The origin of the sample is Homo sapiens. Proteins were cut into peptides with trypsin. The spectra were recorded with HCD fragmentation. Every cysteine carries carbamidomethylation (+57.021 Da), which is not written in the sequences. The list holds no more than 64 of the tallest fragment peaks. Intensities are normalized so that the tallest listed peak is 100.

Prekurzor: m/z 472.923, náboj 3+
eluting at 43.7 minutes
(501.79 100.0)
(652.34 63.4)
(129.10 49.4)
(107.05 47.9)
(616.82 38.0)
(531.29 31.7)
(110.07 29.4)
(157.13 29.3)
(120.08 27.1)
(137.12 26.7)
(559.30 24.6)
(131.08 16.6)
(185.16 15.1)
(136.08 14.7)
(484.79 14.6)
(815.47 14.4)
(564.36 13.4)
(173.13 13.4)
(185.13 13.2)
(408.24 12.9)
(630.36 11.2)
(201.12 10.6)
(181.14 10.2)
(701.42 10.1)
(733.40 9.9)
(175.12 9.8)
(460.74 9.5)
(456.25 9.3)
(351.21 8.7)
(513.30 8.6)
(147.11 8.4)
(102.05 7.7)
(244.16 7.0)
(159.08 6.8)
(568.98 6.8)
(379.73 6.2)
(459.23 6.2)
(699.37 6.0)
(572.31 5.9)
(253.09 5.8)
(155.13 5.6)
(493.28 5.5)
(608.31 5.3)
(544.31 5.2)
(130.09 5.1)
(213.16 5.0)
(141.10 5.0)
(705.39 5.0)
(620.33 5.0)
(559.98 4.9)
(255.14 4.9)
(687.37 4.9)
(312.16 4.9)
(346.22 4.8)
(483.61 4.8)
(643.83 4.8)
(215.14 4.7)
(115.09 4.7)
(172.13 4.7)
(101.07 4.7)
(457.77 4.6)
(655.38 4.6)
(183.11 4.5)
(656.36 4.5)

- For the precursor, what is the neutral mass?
  1415.747 Da, where the mass equals 3 times (m/z − 1.00728).

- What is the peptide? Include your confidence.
  IAN[+0.9840]DIRFLGSGPR
ID confidence: very strong, 99%

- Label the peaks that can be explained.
  120.08 F immonium; 157.13 a2; 175.12 y1; 185.13 b2; 255.14 y2-NH3; 312.16 y3-NH3; 493.28 y9-NH3++; 501.79 y9++; 559.30 y10++; 608.31 y11-NH3++; 616.82 y11++; 643.83 y12-NH3++; 652.34 y12++; 733.40 y7

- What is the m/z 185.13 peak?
  m/z: 185.13 | Ion: b2 | Description: the first 2 residues (IA), charge 1+